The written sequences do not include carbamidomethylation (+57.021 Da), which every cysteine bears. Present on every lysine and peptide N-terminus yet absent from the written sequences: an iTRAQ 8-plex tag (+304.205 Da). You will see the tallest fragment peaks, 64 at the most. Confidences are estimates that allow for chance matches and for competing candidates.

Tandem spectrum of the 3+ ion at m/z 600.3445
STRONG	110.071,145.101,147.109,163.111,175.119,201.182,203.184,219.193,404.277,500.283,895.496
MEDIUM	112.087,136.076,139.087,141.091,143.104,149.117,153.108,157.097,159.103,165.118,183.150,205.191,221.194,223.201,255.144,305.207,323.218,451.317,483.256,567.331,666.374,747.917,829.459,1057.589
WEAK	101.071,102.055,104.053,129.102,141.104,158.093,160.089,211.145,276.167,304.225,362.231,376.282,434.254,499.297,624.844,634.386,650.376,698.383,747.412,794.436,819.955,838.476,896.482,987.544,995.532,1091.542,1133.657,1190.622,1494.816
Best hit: VFN(deam)GSGKPIDR (99%)
Elemental formula: C66[13C]14H131N21[15N]2O23 | Precursor error: -4.5 ppm | Explained intensity: 26% | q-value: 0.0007 | Observed mass: 1798.012 Da | Residues whose order the peaks leave open: G4-K7, P8-D10
Fragment ions:
* 175.119 = y1
* 404.277 = b1
* 500.283 = y4
* 567.331 = y8^2+
* 666.374 = b3
* 483.256 = y4-NH3
* 112.087 = Imm-R-NH3
* 158.093 = y1-NH3
* 1133.657 = y8
* 698.383 = y10^2+
* 376.282 = a1
* 624.844 = y9^2+
* 650.376 = b7^2+

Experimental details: The sample was sourced from Capra hircus. Sample conditions: strain: Anhui white goat; material: ovary; itraq mix: prepubertal and pubertal ovaries. Proteolysis was carried out with trypsin. Acquisition instrument: Q Exactive HF.